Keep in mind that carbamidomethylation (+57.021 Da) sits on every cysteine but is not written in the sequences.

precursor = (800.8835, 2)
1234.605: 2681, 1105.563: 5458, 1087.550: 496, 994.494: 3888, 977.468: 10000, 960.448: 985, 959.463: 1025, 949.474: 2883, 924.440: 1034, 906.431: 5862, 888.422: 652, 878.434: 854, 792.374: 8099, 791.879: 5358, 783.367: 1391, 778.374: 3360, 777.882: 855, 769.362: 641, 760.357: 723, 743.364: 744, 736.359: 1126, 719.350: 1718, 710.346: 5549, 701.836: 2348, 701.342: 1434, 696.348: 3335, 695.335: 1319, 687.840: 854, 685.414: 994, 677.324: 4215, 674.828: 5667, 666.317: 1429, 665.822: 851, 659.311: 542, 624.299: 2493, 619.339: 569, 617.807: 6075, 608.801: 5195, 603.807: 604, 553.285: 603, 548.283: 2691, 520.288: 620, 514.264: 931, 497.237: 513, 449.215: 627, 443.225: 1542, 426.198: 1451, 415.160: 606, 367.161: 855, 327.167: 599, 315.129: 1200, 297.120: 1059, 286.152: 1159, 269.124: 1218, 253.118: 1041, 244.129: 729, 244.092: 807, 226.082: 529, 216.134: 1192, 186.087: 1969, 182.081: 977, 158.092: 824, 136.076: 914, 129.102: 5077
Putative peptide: ERYVETQAKENAY, 0.99
Modified residues: none; Formula: C69H105N19O25; Calculated mass: 1599.7529 Da; Intensity explained: 80%; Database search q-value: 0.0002; Taxon: Homo sapiens; Stretches of unproven order: none
Explained peaks: 136.076 is Y immonium, 158.092 is internal-NA-CO, 182.081 is y1, 186.087 is internal-NA, 226.082 is internal-EN-H2O, 244.092 is internal-EN, 253.118 is y2, 269.124 is b2-NH3, 286.152 is b2, 297.120 is internal-ENA-H2O, 315.129 is internal-ENA, 367.161 is y3, 443.225 is internal-AKEN, 449.215 is b3, 520.288 is a4, 548.283 is b4, 553.285 is b9++, 608.801 is b10-H2O++, 617.807 is b10++, 624.299 is y5, 659.311 is b5-H2O, 665.822 is b11-H2O++, 666.317 is b11-NH3++, 674.828 is b11++, 677.324 is b5, 695.335 is y6, 701.342 is b12-H2O++, 701.836 is b12-NH3++, 710.346 is b12++, 736.359 is y12++, 760.357 is b6-H2O, 778.374 is b6, 791.879 is precursor-H2O++, 792.374 is precursor-NH3++, 878.434 is a7, 888.422 is b7-H2O, 906.431 is b7, 924.440 is y8, 949.474 is a8, 959.463 is b8-H2O, 960.448 is b8-NH3, 977.468 is b8, 1087.550 is b9-H2O, 1105.563 is b9, 1234.605 is b10

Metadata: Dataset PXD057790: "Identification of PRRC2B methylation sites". In terms of species, the sample is from Homo sapiens. Sample details: strain: HEK 293T; extract: chymotrypsin digest. Proteins were proteolysed with chymotrypsin. Run on Q Exactive, fragmented with HCD.